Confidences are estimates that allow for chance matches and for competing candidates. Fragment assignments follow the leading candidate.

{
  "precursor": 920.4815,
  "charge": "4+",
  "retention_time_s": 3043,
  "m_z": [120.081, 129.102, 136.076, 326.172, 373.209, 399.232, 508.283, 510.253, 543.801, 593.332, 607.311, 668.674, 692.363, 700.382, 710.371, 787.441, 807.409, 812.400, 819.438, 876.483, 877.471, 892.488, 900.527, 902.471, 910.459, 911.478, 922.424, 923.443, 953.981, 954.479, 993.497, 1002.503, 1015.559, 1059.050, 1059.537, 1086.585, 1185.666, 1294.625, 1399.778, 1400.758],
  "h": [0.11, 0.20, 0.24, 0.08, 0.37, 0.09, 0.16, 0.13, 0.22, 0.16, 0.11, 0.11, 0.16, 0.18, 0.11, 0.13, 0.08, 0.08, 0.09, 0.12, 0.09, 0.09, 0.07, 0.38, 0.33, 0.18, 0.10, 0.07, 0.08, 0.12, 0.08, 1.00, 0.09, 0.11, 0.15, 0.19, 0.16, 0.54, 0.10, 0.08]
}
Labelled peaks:
373.209  y3
1294.625  y12
812.400  y15^2
910.459  y17^2
607.311  y17^3
953.981  y18^2
1002.503  y19^2
668.674  y19^3
1059.050  y20^2
399.232  b4
787.441  b7
900.527  b8
1015.559  b9
508.283  b9^2
1086.585  b10
543.801  b10^2
1185.666  b11
593.332  b11^2
1399.778  b13
700.382  b13^2
129.102  y1-H2O
993.497  y19-H2O^2
326.172  int. PVE
510.253  int. PSPVE
120.081  imm(F)
136.076  imm(Y)
954.479  y18^2 M+1
Best candidate: NKGVQFLLDAVVDYLPSPVETVPAHAESTLDPEK [90%]
Modifications: none | Chemical formula: C166H260N40O54 | Monoisotopic mass: 3677.8829 Da | Error: +3.8 ppm | Cleavages seen: 14 of 33 | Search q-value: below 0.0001 | Protein match: Elongation factor G (fusA, B2UMU2) | Precursor neutral mass: 3677.897 Da | Residues the ladder does not order: N1-V4, Q5-L7, V12-D13, P18-V19, E20-V22, P23-D31, P32-K34

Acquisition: The sample was sourced from Akkermansia muciniphila ATCC BAA-835. The sample: strain: MucT (ATCC BAA-835); material: cells; medium: basal medium; treatment: vehicle control; time: 21 h. The protease here was trypsin. Fragmentation by HCD; spectra measured on Orbitrap Exploris 480.